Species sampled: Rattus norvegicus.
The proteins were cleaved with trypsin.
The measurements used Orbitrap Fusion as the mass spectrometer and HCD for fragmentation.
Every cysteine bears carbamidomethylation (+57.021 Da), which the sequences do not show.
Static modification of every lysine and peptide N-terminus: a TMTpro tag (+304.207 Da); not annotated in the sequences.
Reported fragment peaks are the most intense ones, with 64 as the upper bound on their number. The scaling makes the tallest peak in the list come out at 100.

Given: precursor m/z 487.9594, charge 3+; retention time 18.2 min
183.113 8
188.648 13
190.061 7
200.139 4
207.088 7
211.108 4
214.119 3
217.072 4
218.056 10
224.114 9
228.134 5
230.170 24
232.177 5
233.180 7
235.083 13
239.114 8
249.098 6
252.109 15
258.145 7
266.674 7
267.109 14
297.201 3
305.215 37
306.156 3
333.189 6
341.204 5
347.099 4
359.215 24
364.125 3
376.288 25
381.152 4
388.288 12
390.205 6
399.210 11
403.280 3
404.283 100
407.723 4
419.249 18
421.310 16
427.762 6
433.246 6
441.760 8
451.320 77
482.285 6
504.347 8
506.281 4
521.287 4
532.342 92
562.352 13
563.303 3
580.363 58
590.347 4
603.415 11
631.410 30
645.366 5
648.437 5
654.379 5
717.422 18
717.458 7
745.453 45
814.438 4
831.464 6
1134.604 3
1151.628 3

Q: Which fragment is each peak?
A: 451.320 y_1 +K, 580.363 y_2 +E, 717.422 y_3 +H, 359.215 y_3^2, 831.464 y_4 +N, 404.283 b_1 +V, 532.342 b_2 +Q, 631.410 b_3 +V, 745.453 b_4 +N, 441.760 b_5^2 +H, 506.281 b_6^2 +E, 562.352 y_2-H2O, 814.438 y_4-NH3, 407.723 y_4-NH3^2, 521.287 y_6-NH3^2, 433.246 b_5-NH3^2, 376.288 a_1, 504.347 a_2, 603.415 a_3, 717.458 a_4, 482.285 p-NH3^3, 200.139 int QV-CO, 214.119 int VN, 224.114 int NH-CO, 228.134 int QV, 239.114 int HE-CO, 249.098 int HE-H2O, 252.109 int NH, 267.109 int HE, 381.152 int NHE, 305.215 intact tag

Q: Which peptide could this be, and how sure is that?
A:
- VQVNHEK (near certain)

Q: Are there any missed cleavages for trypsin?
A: Zero missed sites.

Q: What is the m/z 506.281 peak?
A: The annotation at m/z 506.281 is b_6^2, which stands for the first 6 residues (VQVNHE), charge 2+.

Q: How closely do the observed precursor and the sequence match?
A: Error in ppm: -2.2 (calculated m/z 487.9605).